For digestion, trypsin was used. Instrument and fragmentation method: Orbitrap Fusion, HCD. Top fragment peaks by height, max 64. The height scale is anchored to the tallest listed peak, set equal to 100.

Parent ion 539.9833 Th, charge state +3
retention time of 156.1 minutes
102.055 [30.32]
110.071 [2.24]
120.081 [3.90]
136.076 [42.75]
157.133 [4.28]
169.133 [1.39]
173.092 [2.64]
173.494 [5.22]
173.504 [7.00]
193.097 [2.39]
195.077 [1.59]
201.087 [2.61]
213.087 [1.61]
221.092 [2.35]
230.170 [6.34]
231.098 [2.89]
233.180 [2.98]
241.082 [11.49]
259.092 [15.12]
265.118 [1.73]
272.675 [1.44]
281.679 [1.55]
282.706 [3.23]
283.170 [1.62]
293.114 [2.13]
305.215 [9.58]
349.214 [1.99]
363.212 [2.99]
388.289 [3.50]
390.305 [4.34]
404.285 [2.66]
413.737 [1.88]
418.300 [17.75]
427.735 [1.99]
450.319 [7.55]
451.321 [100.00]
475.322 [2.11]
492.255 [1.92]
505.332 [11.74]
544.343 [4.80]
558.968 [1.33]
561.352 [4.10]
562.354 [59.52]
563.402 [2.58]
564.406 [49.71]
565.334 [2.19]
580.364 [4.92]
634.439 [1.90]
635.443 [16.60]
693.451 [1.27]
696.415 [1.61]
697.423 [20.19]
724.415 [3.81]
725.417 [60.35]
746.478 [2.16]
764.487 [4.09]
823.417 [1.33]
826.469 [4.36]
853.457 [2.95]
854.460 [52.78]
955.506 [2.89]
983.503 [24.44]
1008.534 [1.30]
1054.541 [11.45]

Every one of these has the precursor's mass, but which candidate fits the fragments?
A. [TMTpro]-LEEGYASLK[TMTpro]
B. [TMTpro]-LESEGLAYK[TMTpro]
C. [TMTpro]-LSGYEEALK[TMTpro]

C; [TMTpro]-LSGYEEALK[TMTpro]. Per candidate, the matched b and y ions number 5 for A, 2 for B and 12 for C.

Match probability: 99%
Annotated peaks:
  102.055 imm(E)
  136.076 imm(Y)
  173.092 EA-CO internal
  193.097 GY-CO internal
  201.087 EA internal
  221.092 GY internal
  231.098 EE-CO internal
  241.082 EE-H2O internal
  259.092 EE internal
  265.118 YE-CO internal
  282.706 y2 2+
  293.114 YE internal
  305.215 cleaved tag
  390.305 a1
  418.300 b1
  451.321 y1
  505.332 b2
  544.343 b3-H2O
  562.354 b3
  564.406 y2
  635.443 y3
  697.423 a4
  725.417 b4
  746.478 y4-H2O
  764.487 y4
  826.469 a5
  854.460 b5
  955.506 a6
  983.503 b6
  1054.541 b7